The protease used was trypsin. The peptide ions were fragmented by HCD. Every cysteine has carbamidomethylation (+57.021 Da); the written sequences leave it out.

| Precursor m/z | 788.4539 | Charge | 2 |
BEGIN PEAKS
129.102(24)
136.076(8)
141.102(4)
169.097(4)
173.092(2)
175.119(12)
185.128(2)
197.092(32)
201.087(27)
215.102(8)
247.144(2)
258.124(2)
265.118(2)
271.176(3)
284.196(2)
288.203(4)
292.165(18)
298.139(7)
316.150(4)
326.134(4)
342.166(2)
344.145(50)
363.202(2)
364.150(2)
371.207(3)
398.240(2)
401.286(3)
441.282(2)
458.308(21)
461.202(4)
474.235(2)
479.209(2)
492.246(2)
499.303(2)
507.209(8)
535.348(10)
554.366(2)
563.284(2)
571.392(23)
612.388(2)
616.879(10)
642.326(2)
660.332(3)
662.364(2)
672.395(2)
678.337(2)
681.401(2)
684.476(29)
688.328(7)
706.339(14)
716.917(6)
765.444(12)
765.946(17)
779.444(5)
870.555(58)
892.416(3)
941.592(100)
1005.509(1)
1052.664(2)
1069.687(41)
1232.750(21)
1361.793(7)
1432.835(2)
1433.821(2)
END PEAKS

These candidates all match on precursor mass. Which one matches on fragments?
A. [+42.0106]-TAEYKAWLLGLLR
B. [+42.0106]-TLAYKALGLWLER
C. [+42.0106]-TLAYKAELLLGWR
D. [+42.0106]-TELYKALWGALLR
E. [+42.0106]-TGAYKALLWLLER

[+42.0106]-TAEYKAWLLGLLR, labeled A.

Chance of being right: 90%
Ion assignments: 136.076 [immonium Y], 173.092 [internal-AE-CO], 175.119 [y1], 197.092 [b2-H2O], 201.087 [internal-AE], 215.102 [b2], 258.124 [internal-AW], 271.176 [y2-NH3], 284.196 [internal-LLG], 288.203 [y2], 292.165 [internal-YK], 316.150 [a3], 326.134 [b3-H2O], 344.145 [b3], 363.202 [internal-YKA], 364.150 [internal-AEY], 371.207 [internal-AWL], 401.286 [y3], 441.282 [y4-NH3], 458.308 [y4], 479.209 [a4], 492.246 [internal-AEYK], 499.303 [internal-KAWL], 507.209 [b4], 535.348 [y9 2+], 554.366 [y5-NH3], 571.392 [y5], 616.879 [y10 2+], 672.395 [y11-H2O 2+], 681.401 [y11 2+], 684.476 [y6], 688.328 [b6-H2O], 706.339 [b6], 716.917 [y12 2+], 779.444 [precursor-H2O 2+], 870.555 [y7], 892.416 [b7], 941.592 [y8], 1005.509 [b8], 1052.664 [y9-NH3], 1069.687 [y9], 1232.750 [y10], 1361.793 [y11], 1432.835 [y12]